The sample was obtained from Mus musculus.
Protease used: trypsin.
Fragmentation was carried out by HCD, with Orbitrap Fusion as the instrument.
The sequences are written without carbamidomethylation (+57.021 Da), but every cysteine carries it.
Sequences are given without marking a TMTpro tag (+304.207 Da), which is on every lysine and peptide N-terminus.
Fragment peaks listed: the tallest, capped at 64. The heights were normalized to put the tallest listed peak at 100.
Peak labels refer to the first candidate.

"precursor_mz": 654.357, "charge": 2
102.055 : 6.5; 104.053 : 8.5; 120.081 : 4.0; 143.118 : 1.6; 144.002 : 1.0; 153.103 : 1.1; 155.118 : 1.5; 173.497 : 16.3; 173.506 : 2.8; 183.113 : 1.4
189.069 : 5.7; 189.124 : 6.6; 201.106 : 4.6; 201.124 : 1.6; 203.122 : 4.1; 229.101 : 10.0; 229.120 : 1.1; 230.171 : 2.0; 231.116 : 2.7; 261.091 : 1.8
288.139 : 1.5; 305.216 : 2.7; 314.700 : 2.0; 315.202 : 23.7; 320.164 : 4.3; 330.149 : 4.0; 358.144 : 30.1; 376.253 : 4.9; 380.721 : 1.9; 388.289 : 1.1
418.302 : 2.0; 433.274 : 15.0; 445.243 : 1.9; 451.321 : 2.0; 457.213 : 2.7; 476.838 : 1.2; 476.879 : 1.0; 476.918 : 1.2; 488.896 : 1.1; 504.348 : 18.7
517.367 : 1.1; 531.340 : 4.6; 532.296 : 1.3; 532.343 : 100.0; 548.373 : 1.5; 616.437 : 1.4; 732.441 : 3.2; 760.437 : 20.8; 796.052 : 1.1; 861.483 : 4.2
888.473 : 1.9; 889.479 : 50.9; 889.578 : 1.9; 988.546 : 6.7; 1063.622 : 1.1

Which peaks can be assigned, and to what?
189.12 y2 | 320.16 y3 | 376.25 b1 | 433.27 b2 | 532.34 b3 | 760.44 b5 | 889.48 b6 | 988.55 b7 | 504.35 a3 | 732.44 a5 | 861.48 a6 | 189.07 internal MG | 201.11 internal PM-CO | 201.12 internal EV-CO | 203.12 internal VM-CO | 229.10 internal PM | 229.12 internal EV | 231.12 internal VM | 261.09 internal ME | 288.14 internal VMG | 358.14 internal PME | 457.21 internal VPME | 102.06 imm E | 104.05 imm M | 305.22 whole tag

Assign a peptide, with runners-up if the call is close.
AGVPMEVMGL - high, 99%

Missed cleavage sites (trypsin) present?
Missed cleavages: none.

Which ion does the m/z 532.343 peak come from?
Peak at m/z 532.343, assigned b3: the first 3 residues (AGV), charge 1+.

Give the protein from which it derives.
26S proteasome non-ATPase regulatory subunit 14 (Psmd14, O35593), residues 47 to 56.

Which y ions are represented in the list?
y2 and y3.